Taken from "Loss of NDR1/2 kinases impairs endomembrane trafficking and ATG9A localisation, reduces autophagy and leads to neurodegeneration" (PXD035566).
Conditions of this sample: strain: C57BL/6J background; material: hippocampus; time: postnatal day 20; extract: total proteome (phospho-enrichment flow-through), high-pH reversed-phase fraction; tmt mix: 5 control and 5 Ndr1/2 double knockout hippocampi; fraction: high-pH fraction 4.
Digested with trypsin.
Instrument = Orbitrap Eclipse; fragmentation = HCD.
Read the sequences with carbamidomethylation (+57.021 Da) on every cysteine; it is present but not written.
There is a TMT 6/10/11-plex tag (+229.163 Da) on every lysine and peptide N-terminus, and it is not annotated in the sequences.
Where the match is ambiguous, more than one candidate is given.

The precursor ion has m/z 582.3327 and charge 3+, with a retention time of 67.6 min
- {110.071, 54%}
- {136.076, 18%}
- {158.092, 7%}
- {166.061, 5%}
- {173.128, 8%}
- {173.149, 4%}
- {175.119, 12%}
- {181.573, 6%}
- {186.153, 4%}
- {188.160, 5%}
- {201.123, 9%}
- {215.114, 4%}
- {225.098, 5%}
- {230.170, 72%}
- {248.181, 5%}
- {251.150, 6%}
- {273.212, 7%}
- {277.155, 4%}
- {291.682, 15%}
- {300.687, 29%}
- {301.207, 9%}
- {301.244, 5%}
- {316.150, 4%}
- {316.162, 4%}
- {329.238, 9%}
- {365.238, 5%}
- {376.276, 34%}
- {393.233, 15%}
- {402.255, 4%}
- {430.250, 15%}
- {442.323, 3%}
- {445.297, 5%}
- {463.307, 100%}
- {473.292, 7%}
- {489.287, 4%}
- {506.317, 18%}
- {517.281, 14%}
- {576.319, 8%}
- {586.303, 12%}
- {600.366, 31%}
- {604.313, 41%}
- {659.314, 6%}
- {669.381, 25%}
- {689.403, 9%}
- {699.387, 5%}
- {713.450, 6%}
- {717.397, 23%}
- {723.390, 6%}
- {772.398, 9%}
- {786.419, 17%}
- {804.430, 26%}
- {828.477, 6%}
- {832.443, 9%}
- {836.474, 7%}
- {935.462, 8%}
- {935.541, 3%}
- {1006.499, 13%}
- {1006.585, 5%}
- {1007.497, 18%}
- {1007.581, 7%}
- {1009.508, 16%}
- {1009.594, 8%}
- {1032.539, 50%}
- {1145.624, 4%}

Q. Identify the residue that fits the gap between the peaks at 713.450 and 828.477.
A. The difference is 115.027, which corresponds to aspartate (D), residue mass 115.027.

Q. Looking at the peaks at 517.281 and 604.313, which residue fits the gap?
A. Subtraction gives 87.032, which matches the residue mass of serine (S) (87.032).

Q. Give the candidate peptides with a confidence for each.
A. AESSLSLDIHSK (high, 99%)

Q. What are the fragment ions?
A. y2+ (463.307) | cleaved tag (230.170) | imm(H) (110.071) | b8+ (1032.539) | b4+ (604.313) | y1+ (376.276) | y3+ (600.366) | y3++ (300.687) | b6+ (804.430) | b5+ (717.397) | b6-H2O+ (786.419) | y3-H2O++ (291.682) | b2+ (430.250) | b3+ (517.281) | b4-H2O+ (586.303) | a5+ (689.403) | b1+ (301.207) | internal-SL (201.123) | a4+ (576.319) | internal-SL-CO (173.128) | a1+ (273.212) | internal-IH (251.150) | y5+ (828.477) | y4+ (713.450) | internal-HS (225.098) | b5-H2O+ (699.387) | y2-H2O+ (445.297) | internal-SLD (316.150) | a3+ (489.287) | a2+ (402.255) | b9+ (1145.624)